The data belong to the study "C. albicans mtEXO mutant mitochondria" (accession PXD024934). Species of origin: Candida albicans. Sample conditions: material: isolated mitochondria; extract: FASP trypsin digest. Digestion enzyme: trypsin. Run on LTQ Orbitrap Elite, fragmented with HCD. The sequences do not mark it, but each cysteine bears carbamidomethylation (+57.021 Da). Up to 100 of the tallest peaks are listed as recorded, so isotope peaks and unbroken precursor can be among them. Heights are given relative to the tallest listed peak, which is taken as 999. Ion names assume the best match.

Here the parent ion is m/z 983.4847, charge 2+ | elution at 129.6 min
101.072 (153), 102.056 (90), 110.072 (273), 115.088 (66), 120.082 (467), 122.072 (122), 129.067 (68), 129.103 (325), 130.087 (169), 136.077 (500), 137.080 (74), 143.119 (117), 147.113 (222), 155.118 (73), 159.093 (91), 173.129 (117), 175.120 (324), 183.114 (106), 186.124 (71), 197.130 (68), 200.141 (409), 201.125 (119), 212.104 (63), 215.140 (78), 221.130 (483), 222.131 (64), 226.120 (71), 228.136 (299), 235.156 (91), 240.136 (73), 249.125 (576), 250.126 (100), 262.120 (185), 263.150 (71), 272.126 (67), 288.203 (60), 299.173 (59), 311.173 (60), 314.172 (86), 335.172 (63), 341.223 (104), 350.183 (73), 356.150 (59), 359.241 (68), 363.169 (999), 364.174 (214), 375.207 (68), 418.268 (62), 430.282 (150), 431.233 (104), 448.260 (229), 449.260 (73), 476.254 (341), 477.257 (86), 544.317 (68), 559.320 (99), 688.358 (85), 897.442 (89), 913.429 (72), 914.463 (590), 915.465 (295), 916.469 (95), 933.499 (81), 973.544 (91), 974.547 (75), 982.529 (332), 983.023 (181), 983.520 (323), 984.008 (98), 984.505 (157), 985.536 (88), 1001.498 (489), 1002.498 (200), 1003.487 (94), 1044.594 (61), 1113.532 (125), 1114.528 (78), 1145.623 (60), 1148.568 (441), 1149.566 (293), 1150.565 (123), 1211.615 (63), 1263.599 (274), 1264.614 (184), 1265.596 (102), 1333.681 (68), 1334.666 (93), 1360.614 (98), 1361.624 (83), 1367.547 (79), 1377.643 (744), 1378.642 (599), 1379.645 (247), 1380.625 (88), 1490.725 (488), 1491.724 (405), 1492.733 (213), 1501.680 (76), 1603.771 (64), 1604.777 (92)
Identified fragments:
363.169  b3
1377.643  y12
1378.642  y12 M+1
914.463  y8
249.125  b2
1001.498  y9
1490.725  y13
221.130  a2
120.082  imm F
1148.568  y10
200.141  internal NI-CO
1491.724  y13 M+1
476.254  b4
175.120  y1
228.136  internal NI
915.465  y8 M+1
1149.566  y10 M+1
1263.599  y11
1379.645  y12 M+2
448.260  a4
364.174  b3 M+1
1492.733  y13 M+2
1002.498  y9 M+1
262.120  internal FN
430.282  y4
1150.565  y10 M+2
341.223  internal NII
250.126  b2 M+1
559.320  y5
1360.614  y12-NH3
916.469  y8 M+2
102.056  imm E
897.442  y8-NH3
477.257  b4 M+1
688.358  y6
1361.624  y12-NH3 M+1
449.260  a4 M+1
375.207  internal FNI
359.241  y3
272.126  internal EAA
222.131  a2 M+1
335.172  a3
288.203  y2
356.150  internal PEE
Best match: TFNIINDFSPEEEAAIR
Reliability: confident
Chemical formula: C87H132N22O30
Mass error: +3.5 ppm
Protein match: E3 ubiquitin ligase complex SCF subunit (SKP1, Q59WE2)
Location: 139-155
Residues whose order the peaks leave open: T1-F2, P10-E11